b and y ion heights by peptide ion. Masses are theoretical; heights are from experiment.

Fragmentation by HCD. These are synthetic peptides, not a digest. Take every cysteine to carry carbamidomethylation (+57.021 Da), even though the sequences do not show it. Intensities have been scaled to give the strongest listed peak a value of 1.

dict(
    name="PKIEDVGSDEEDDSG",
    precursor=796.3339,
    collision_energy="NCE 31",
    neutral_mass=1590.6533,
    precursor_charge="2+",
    mz=[682.377, 715.302, 163.071, 657.788, 583.309, 226.155, 941.457, 1314.570, 1199.543, 471.232, 1070.500, 339.239, 826.430, 468.282, 739.398, 758.818, 278.098, 600.275, 1429.597, 910.291, 535.754],
    i=[1.00, 0.95, 0.70, 0.64, 0.54, 0.52, 0.39, 0.35, 0.34, 0.27, 0.27, 0.26, 0.26, 0.25, 0.24, 0.23, 0.19, 0.19, 0.19, 0.16, 0.13],
    label=["b6", "b13++", "y2", "b12++", "b5", "b2", "b9", "b12", "b11", "b9++", "b10", "b3", "b8", "b4", "b7", "b14++", "y3", "b11++", "b13", "y9", "b10++"]
)

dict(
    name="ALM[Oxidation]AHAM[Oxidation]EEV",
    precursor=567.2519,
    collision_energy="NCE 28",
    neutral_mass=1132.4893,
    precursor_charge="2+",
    mz=[887.375, 1016.418, 444.191, 508.712, 758.332, 185.128, 949.375, 118.086, 379.670, 611.297, 540.260, 802.340, 332.164, 247.129, 731.303, 403.201, 376.171, 523.207],
    i=[1.00, 0.87, 0.67, 0.62, 0.54, 0.52, 0.46, 0.45, 0.23, 0.21, 0.17, 0.17, 0.15, 0.10, 0.08, 0.05, 0.04, 0.03],
    label=["b8", "b9", "b8++", "b9++", "b7", "b2", "y8", "y1", "b7++", "b6", "b5", "y7", "b3", "y2", "y6", "b4", "y3", "y4"]
)

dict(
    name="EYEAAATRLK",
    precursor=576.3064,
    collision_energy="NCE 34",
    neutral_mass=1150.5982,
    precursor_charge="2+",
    mz=[730.457, 147.113, 659.420, 588.383, 859.500, 517.346, 293.113, 422.156, 430.253, 511.785],
    i=[1.00, 0.91, 0.87, 0.86, 0.81, 0.32, 0.31, 0.19, 0.13, 0.10],
    label=["y7", "y1", "y6", "y5", "y8", "y4", "b2", "b3", "y8++", "y9++"]
)

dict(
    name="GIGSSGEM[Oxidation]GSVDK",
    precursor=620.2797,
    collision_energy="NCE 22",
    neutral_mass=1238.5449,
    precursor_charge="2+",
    mz=[1069.447, 925.393, 171.113, 838.361, 262.140, 315.166, 1012.425, 228.134, 147.113, 506.716, 591.769, 652.297, 402.198, 463.200, 505.262, 781.340],
    i=[1.00, 0.56, 0.41, 0.38, 0.23, 0.21, 0.20, 0.16, 0.10, 0.10, 0.10, 0.08, 0.07, 0.07, 0.07, 0.07],
    label=["y11", "y9", "b2", "y8", "y2", "b4", "y10", "b3", "y1", "y10++", "y12++", "y6", "b5", "y9++", "y5", "y7"]
)

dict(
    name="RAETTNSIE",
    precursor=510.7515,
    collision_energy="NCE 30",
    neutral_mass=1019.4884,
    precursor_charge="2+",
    mz=[760.358, 148.060, 873.442, 380.683, 673.326, 261.145, 559.283, 458.236, 337.167, 357.188, 437.225],
    i=[1.00, 0.54, 0.29, 0.28, 0.27, 0.15, 0.14, 0.06, 0.03, 0.03, 0.03],
    label=["b7", "y1", "b8", "b7++", "b6", "y2", "b5", "b4", "b6++", "b3", "b8++"]
)

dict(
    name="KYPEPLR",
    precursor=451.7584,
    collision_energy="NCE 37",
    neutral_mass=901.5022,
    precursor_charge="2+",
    mz=[611.351, 385.256, 175.119, 774.414, 514.298, 306.179, 292.166],
    i=[1.00, 0.51, 0.18, 0.15, 0.07, 0.06, 0.05],
    label=["y5", "y3", "y1", "y6", "y4", "y5++", "b2"]
)

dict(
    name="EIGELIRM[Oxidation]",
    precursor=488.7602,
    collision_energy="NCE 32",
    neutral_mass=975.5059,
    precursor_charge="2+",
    mz=[734.387, 548.323, 435.238, 322.154, 166.053, 300.155, 243.134, 677.365, 274.665, 811.467, 429.198, 847.471],
    i=[1.00, 0.69, 0.50, 0.40, 0.21, 0.14, 0.13, 0.10, 0.04, 0.03, 0.02, 0.02],
    label=["y6", "y4", "y3", "y2", "y1", "b3", "b2", "y5", "y4++", "b7", "b4", "y7"]
)

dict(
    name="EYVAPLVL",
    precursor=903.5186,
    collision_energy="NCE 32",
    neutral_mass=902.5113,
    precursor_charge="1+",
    mz=[441.307, 293.113, 392.182, 231.170, 512.344, 463.219, 673.356, 560.271, 344.254, 772.424, 132.102],
    i=[1.00, 0.69, 0.54, 0.33, 0.20, 0.18, 0.17, 0.12, 0.05, 0.05, 0.01],
    label=["y4", "b2", "b3", "y2", "y5", "b4", "b6", "b5", "y3", "b7", "y1"]
)

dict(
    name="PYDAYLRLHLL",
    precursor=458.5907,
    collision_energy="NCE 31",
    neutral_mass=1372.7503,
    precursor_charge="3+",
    mz=[565.293, 638.856, 557.324, 245.186, 651.430, 440.222, 496.764, 132.102, 376.150, 499.811, 261.123, 992.520, 927.577, 764.514, 447.187, 998.615, 1113.641, 382.245, 879.436, 464.292, 621.835, 610.251],
    i=[1.00, 0.75, 0.65, 0.64, 0.45, 0.34, 0.33, 0.32, 0.30, 0.29, 0.25, 0.24, 0.23, 0.21, 0.19, 0.19, 0.15, 0.14, 0.12, 0.06, 0.06, 0.05],
    label=["b9++", "y10++", "y9++", "y2", "y5", "b7++", "b8++", "y1", "b3", "y8++", "b2", "b8", "y7", "y6", "b4", "y8", "y9", "y3", "b7", "y7++", "b10++", "b5"]
)

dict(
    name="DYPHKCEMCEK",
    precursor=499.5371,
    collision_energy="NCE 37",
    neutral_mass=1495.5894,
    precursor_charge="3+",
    mz=[561.230, 856.300, 984.395, 609.757, 436.186, 567.227, 147.113, 696.269, 492.701, 276.155, 1121.454, 279.098, 401.171, 428.654, 513.209],
    i=[1.00, 0.64, 0.62, 0.49, 0.31, 0.31, 0.22, 0.17, 0.15, 0.12, 0.09, 0.06, 0.03, 0.01, 0.01],
    label=["y8++", "y6", "y7", "y9++", "y3", "y4", "y1", "y5", "y7++", "y2", "y8", "b2", "b6++", "y6++", "b4"]
)

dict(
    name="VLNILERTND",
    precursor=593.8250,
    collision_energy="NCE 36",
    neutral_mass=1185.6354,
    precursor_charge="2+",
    mz=[747.363, 974.490, 213.160, 327.203, 634.279, 860.447, 505.237, 1087.574, 440.287, 349.135, 248.088, 838.515],
    i=[1.00, 0.80, 0.49, 0.47, 0.44, 0.34, 0.21, 0.11, 0.04, 0.03, 0.02, 0.02],
    label=["y6", "y8", "b2", "b3", "y5", "y7", "y4", "y9", "b4", "y3", "y2", "b7"]
)

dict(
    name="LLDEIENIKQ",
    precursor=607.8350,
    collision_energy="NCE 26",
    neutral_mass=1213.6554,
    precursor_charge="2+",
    mz=[988.495, 227.175, 631.341, 275.171, 744.425, 147.076, 873.468, 1101.579, 471.245, 342.202, 502.298, 940.499, 827.415, 551.293, 388.255, 584.329, 713.372, 1068.594, 494.751],
    i=[1.00, 0.29, 0.26, 0.21, 0.20, 0.16, 0.15, 0.15, 0.13, 0.11, 0.10, 0.10, 0.08, 0.05, 0.04, 0.03, 0.03, 0.03, 0.02],
    label=["y8", "b2", "y5", "y2", "y6", "y1", "y7", "y9", "b4", "b3", "y4", "b8", "b7", "y9++", "y3", "b5", "b6", "b9", "y8++"]
)